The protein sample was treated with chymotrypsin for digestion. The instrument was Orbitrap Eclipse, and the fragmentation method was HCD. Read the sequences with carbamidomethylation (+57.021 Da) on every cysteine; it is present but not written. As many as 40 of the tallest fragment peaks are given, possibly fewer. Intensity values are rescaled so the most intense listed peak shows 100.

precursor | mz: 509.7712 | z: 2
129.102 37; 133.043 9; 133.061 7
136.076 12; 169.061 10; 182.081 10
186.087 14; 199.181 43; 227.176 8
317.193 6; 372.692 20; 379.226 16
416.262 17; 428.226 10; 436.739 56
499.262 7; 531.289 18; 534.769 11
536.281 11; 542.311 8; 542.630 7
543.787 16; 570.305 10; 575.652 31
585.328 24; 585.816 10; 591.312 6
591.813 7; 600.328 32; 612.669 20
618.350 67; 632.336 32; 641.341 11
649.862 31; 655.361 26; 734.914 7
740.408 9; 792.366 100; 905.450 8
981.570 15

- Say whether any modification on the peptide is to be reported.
  No, nothing to report.

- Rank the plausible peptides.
  * LICTDVAAR: very strong

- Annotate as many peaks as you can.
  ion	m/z
y3	317.193
y4	416.262
y5	531.289
y6	632.336
y7	792.366
y8	905.450
b2	227.176
a2	199.181
immonium C(cam)	133.043

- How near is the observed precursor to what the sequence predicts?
  The mass error is +0.1 ppm, as the calculated m/z is 509.7711.

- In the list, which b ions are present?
  b2.

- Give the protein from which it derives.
  ATP-dependent RNA helicase DDX1 (DDX1, Q92499), residues 569 to 577 (not unique: other genes encoding it, 2).